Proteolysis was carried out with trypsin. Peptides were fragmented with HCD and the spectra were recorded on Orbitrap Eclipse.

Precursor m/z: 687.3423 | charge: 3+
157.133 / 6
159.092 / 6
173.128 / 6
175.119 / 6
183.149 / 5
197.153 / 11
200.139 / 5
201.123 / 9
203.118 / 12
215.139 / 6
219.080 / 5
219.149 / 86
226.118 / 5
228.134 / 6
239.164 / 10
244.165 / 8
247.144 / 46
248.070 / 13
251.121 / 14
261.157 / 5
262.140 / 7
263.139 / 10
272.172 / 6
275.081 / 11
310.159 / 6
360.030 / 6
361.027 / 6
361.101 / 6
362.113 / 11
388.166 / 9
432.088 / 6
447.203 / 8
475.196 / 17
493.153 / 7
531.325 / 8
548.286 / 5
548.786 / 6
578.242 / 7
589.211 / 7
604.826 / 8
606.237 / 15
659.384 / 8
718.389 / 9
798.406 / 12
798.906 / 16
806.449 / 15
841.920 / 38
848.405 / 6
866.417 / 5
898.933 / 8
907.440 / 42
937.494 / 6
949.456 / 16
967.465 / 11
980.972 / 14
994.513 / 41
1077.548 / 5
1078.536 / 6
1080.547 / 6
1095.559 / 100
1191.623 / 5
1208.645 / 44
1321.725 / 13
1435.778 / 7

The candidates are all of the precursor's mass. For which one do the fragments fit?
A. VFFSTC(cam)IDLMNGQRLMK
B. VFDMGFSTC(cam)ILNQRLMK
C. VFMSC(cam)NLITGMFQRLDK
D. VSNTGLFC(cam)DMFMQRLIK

C (VFMSC(cam)NLITGMFQRLDK). Matched fragment ions of the b and y series: 3 for A, 3 for B, 18 for C and 1 for D.

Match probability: 99%
Fragment ions:
m/z 200.139: NL-CO internal
m/z 215.139: IT internal
m/z 219.080: MS internal
m/z 219.149: a(2)
m/z 228.134: NL internal
m/z 247.144: b(2)
m/z 248.070: SC(cam) internal
m/z 262.140: y(2)
m/z 275.081: C(cam)N internal
m/z 362.113: SC(cam)N internal
m/z 388.166: C(cam)NL internal
m/z 447.203: b(4)-H2O
m/z 475.196: SC(cam)NL internal
m/z 493.153: MSC(cam)N internal
m/z 531.325: y(4)
m/z 548.286: y(9)^2+
m/z 548.786: y(9)^2+ iso1
m/z 604.826: y(10)^2+
m/z 659.384: y(5)
m/z 718.389: y(12)^2+
m/z 798.406: y(13)^2+
m/z 798.906: y(13)^2+ iso1
m/z 806.449: y(6)
m/z 841.920: y(14)^2+
m/z 898.933: y(15)-NH3^2+
m/z 907.440: y(15)^2+
m/z 937.494: y(7)
m/z 980.972: y(16)^2+
m/z 994.513: y(8)
m/z 1077.548: y(9)-H2O
m/z 1078.536: y(9)-NH3
m/z 1095.559: y(9)
m/z 1191.623: y(10)-NH3
m/z 1208.645: y(10)
m/z 1321.725: y(11)
m/z 1435.778: y(12)